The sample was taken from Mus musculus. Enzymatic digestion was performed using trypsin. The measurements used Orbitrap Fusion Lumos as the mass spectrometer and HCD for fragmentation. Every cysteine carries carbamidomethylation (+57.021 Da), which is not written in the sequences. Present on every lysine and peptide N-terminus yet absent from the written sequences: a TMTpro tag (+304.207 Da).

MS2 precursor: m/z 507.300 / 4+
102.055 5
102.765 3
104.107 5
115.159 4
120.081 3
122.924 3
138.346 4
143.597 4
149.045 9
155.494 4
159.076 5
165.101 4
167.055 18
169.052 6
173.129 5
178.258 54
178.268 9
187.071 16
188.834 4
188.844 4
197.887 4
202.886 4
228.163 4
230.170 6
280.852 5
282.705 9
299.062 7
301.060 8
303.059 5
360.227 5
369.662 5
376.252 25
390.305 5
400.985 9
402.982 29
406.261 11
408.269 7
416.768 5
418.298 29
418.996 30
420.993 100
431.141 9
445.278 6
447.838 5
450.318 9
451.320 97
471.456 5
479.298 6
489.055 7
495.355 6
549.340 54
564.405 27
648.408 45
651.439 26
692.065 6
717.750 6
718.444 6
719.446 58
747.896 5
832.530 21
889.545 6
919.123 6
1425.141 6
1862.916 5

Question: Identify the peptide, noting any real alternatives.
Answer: IMVALGEEDLSIK
Confidence: 0.99

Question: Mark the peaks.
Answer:
451.320 → y1
719.446 → b4
549.340 → b2
648.408 → b3
418.298 → b1
564.405 → y2
651.439 → y3
832.530 → b5
187.071 → internal GE
431.141 → internal GEED
282.705 → y2²⁺
889.545 → b6
390.305 → a1
102.055 → imm(E)
159.076 → internal GE-CO

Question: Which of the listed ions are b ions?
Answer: b1, b2, b3, b4, b5 and b6.